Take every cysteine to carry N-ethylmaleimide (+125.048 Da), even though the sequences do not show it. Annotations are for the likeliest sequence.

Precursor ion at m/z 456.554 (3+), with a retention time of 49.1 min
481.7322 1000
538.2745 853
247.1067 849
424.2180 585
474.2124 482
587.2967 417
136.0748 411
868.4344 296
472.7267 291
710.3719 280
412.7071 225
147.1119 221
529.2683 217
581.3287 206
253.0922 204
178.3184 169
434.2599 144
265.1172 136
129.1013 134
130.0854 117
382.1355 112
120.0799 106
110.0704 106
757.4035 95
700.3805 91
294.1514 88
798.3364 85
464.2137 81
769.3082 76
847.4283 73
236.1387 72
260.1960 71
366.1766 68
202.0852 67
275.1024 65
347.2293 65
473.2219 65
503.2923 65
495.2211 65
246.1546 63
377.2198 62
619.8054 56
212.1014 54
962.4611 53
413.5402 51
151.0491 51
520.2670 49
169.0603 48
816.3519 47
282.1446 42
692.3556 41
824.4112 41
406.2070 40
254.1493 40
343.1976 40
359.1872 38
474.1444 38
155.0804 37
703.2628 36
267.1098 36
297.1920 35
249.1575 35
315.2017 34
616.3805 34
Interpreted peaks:
mz,ion
110.0704,immonium H
120.0799,immonium F
129.1013,y1-H2O
130.0854,y1-NH3
136.0748,immonium Y
147.1119,y1
253.0922,DH internal
260.1960,y2
265.1172,a2
267.1098,HE internal
275.1024,b2-H2O
347.2293,y3
359.1872,y9+++
366.1766,LDH internal
382.1355,DHE internal
413.5402,y10+++
424.2180,y7++
434.2599,y4
472.7267,y8-H2O++
473.2219,y8-NH3++
481.7322,y8++
495.2211,LDHE internal
529.2683,y9-H2O++
538.2745,y9++
581.3287,y5
619.8054,y10++
692.3556,y6-H2O
710.3719,y6
769.3082,b6-H2O
847.4283,y7
962.4611,y8
Top candidate: EYLDHEFSSLK
Confidence in the match: almost certain, 99%
PTMs: none; Calculated monoisotopic mass: 1366.6405 Da; Share of listed intensity explained: 60%; Bonds covered: 10 of 10; Order not fixed by the main ion series: none

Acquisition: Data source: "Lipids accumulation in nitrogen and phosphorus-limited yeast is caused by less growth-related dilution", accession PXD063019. Organisms in this study: Yarrowia lipolytica and Rhodotorula toruloides. Cryomilled cells lysed in SDS, reduced, NEM-alkylated, methanol-chloroform precipitated, UPS2 spiked, LysC/trypsin digested, medium-pH reverse-phase fractionated into 24 fractions; label-free DDA on nLC-1200 with Orbitrap Fusion Lumos, 90-min gradient. Peptides were generated by digestion with trypsin. Acquired with HCD fragmentation.